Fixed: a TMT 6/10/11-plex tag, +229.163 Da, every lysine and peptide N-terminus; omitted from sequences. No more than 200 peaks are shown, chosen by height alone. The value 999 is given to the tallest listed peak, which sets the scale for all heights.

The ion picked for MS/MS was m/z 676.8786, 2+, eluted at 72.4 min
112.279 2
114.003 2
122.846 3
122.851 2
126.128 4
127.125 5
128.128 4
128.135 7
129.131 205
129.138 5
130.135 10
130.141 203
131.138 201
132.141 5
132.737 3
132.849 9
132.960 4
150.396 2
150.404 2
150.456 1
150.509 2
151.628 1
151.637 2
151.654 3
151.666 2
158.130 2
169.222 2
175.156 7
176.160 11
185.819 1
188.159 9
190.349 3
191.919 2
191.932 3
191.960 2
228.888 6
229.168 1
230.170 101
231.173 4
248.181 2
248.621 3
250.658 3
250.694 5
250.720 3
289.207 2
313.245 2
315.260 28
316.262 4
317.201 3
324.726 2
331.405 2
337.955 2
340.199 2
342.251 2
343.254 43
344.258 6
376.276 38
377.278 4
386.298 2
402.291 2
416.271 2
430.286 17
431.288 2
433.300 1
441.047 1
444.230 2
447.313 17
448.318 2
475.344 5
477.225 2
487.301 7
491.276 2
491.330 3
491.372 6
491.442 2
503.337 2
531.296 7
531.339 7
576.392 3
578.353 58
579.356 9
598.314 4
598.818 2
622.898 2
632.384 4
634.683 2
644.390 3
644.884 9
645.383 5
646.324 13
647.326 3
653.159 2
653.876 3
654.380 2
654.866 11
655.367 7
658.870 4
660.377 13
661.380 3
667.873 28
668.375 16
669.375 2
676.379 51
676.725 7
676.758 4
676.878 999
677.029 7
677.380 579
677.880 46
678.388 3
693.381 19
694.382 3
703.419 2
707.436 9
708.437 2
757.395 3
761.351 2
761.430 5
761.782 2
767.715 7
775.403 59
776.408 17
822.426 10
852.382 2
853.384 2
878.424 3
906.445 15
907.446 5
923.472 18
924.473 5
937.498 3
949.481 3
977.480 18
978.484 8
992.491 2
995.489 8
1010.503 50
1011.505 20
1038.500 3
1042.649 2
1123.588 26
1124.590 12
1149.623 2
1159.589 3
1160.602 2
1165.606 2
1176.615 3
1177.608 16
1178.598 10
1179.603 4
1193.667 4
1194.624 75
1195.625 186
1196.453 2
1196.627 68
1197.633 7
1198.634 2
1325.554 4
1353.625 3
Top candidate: LSTEDMAK (0.99)
Chemical formula: C52[13C]8H103N11[15N]2O19S; Theoretical neutral mass: 1351.7423 Da; Precursor error: +0.3 ppm; Backbone bonds with an ion: 7 of 7; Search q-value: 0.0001; Taxon: Lacticaseibacillus rhamnosus; Neutral mass: 1351.743 Da; Order not shown by the fragments: none
Peak identities: 376.276 is y1, 447.313 is y2, 578.353 is y3, 693.381 is y4, 822.426 is y5, 923.472 is y6, 1010.503 is y7, 343.254 is b1, 430.286 is b2, 531.339 is b3, 660.377 is b4, 775.403 is b5, 906.445 is b6, 977.480 is b7, 992.491 is y7-H2O, 757.395 is b5-H2O, 315.260 is a1, 402.291 is a2, 503.337 is a3, 632.384 is a4, 949.481 is a7, 667.873 is prec-H2O++, 676.878 is prec++, 230.170 is cleaved tag, 126.128 is tag reporter, 127.125 is tag reporter, 128.128 is tag reporter, 128.135 is tag reporter, 129.131 is tag reporter, 129.138 is tag reporter, 130.135 is tag reporter, 130.141 is tag reporter, 131.138 is tag reporter, 132.141 is tag reporter isotope, 231.173 is cleaved tag isotope, 316.262 is a1 isotope, 344.258 is b1 isotope, 377.278 is y1 isotope, 431.288 is b2 isotope, 448.318 is y2 isotope, 579.356 is y3 isotope, 661.380 is b4 isotope, 668.375 is prec-H2O++ isotope, 677.380 is prec++ isotope, 677.880 is prec++ 2nd isotope, 678.388 is prec++ 3rd isotope, 694.382 is y4 isotope, 776.408 is b5 isotope, 907.446 is b6 isotope, 924.473 is y6 isotope, 978.484 is b7 isotope, 1011.505 is y7 isotope

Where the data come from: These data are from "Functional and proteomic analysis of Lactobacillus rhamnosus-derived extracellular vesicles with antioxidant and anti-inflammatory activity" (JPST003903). The sample was sourced from Lacticaseibacillus rhamnosus. The study compares the proteomes of naturally secreted extracellular vesicles (EVs) and artificially generated cell-derived vesicles (CDVs) from a water kefir isolate of Lactobacillus rhamnosus. The vesicle types were also compared in antioxidant and anti-inflammatory cell assays. Six samples were TMT 6-plex labelled and pooled into one LC-MS/MS run. Vesicles lysed in 8 M urea, reduced with DTT, alkylated with iodoacetamide, trypsin digested, C18 desalted, TMT 6-plex labelled and pooled; nano-LC on PepMap C18 50 cm, 180 min gradient, Orbitrap Exploris 480. Sample details: strain: BS-Pro-8 (KCTC 15876BP); material: bacterial vesicles (extracellular vesicles and cell-derived vesicles, pooled); method: TMT 6-plex, nano-LC C18, Orbitrap Exploris 480; tmt channels: extracellular vesicles and cell-derived vesicles. Protein digestion was performed with trypsin. How were the ions fragmented? By HCD.